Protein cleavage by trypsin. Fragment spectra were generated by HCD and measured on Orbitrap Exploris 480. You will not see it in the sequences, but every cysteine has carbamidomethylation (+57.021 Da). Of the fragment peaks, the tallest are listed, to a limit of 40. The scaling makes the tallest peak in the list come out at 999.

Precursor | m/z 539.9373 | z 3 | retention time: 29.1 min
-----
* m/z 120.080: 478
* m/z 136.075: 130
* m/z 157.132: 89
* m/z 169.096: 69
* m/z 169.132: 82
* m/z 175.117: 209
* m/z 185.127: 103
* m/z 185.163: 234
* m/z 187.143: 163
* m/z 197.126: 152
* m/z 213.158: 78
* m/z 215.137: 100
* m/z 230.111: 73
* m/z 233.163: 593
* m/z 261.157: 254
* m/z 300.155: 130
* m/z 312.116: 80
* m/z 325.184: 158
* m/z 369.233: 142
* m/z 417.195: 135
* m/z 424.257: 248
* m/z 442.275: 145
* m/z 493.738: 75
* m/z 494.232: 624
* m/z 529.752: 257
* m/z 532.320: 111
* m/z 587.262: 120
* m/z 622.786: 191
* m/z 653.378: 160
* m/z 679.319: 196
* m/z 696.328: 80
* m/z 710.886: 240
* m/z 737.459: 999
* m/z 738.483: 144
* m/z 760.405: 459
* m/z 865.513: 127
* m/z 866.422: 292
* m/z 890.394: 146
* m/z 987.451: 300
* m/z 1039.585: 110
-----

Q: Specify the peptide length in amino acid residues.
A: It has 14 residues.

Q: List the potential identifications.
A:
1) FIIADAPGHEQYTR (99%)

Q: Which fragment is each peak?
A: 120.080 is immonium F, 136.075 is immonium Y, 157.132 is int. IA-28, 169.096 is int. AP, 175.117 is y1, 185.127 is int. IA, 233.163 is a2, 261.157 is b2, 300.155 is int. IAD, 417.195 is y6^2, 494.232 is y8^2, 529.752 is y9^2, 587.262 is y10^2, 622.786 is y11^2, 679.319 is y12^2, 696.328 is y5, 890.394 is y7, 987.451 is y8

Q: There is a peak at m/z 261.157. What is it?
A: mz=261.157; ion=b2; description=the first 2 residues (FI), charge 1+

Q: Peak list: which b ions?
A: b2.

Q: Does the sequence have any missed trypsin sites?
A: None.